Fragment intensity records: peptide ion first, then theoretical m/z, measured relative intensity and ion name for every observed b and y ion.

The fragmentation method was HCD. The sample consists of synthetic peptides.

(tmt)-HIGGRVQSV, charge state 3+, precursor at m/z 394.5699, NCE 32
- 118.086[10] = y1
- 184.118[12] = b1^2
- 205.118[7] = y2
- 240.660[2] = b2^2
- 269.171[5] = b3^2
- 367.229[100] = b1
- 375.732[12] = b5^2
- 425.266[4] = b6^2
- 480.313[5] = b2
- 489.296[21] = b7^2
- 532.812[10] = b8^2
- 537.335[6] = b3
- 645.368[6] = y6
- 702.389[33] = y7
- 815.473[3] = y8

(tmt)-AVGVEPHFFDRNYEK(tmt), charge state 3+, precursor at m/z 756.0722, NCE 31
- 376.276[50] = y1
- 469.766[50] = y5^2
- 685.408[75] = b5
- 791.404[100] = y10^2
- 933.970[25] = y13^2
- 983.505[25] = y14^2

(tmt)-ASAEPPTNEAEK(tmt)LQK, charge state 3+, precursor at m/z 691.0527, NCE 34
- 147.113[7] = y1
- 275.171[5] = y2
- 301.207[5] = b1
- 373.260[2] = y4^2
- 388.255[7] = y3
- 437.782[2] = y5^2
- 459.276[12] = b3
- 473.300[7] = y6^2
- 588.319[100] = b4
- 594.843[5] = y8^2
- 685.372[30] = b5
- 742.420[21] = y11^2
- 745.513[5] = y4
- 842.459[12] = y13^2
- 874.556[7] = y5
- 883.472[5] = b7
- 898.993[7] = b13^2
- 945.593[7] = y6
- 963.023[5] = b14^2
- 997.515[2] = b8
- 1074.636[2] = y7
- 1188.679[2] = y8

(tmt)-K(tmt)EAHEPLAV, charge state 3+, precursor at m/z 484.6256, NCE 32
- 118.086[6] = y1
- 189.123[8] = y2
- 358.739[2] = b2^2
- 394.258[4] = b3^2
- 399.260[4] = y4
- 462.787[31] = b4^2
- 527.308[100] = b5^2
- 528.303[12] = y5
- 575.835[16] = b6^2
- 632.377[17] = b7^2
- 667.895[7] = b8^2

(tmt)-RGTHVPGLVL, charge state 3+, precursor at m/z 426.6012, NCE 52
- 132.102[48] = y1
- 193.639[2] = b1^2
- 222.150[3] = b2^2
- 231.170[6] = y2
- 272.674[9] = b3^2
- 341.203[100] = b4^2
- 344.254[32] = y3
- 367.732[4] = y7^2
- 386.271[21] = b1
- 390.738[15] = b5^2
- 401.276[2] = y4
- 439.264[5] = b6^2
- 443.293[10] = b2
- 544.340[46] = b3
- 681.399[65] = b4
- 734.456[2] = y7
- 780.468[6] = b5

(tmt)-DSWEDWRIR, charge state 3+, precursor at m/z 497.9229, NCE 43
- 175.119[28] = y1
- 222.656[4] = y3^2
- 288.203[15] = y2
- 315.695[100] = y4^2
- 345.197[19] = b1
- 373.209[3] = y5^2
- 432.229[20] = b2
- 444.304[1] = y3
- 530.770[1] = y7^2
- 574.286[5] = y8^2
- 618.308[7] = b3
- 630.383[2] = y4
- 747.351[4] = b4
- 862.378[8] = b5

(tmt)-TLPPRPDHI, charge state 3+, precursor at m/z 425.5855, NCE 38
- 132.102[7] = y1
- 269.161[3] = y2
- 331.218[16] = b1
- 397.758[8] = b5^2
- 416.227[2] = y7^2
- 444.302[30] = b2
- 446.284[2] = b6^2
- 481.241[2] = y4
- 503.798[100] = b7^2
- 572.327[7] = b8^2
- 734.394[3] = y6
- 831.447[3] = y7

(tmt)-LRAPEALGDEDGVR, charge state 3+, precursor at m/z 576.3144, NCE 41
- 175.119[50] = y1
- 250.181[26] = b2^2
- 274.187[3] = y2
- 285.700[3] = b3^2
- 331.209[100] = y3
- 334.226[2] = b4^2
- 343.254[8] = b1
- 398.748[33] = b5^2
- 434.266[14] = b6^2
- 446.236[14] = y4
- 490.808[10] = b7^2
- 499.355[4] = b2
- 519.319[8] = b8^2
- 570.393[1] = b3
- 575.278[30] = y5
- 576.832[52] = b9^2
- 641.354[11] = b10^2
- 690.305[7] = y6
- 698.867[23] = b11^2
- 727.378[11] = b12^2
- 747.327[35] = y7
- 796.488[14] = b5
- 860.411[11] = y8
- 867.525[9] = b6
- 931.448[12] = y9
- 980.609[2] = b7
- 1037.630[1] = b8
- 1060.491[3] = y10
- 1152.657[4] = b9
- 1157.543[9] = y11
- 1228.580[4] = y12
- 1396.727[2] = b11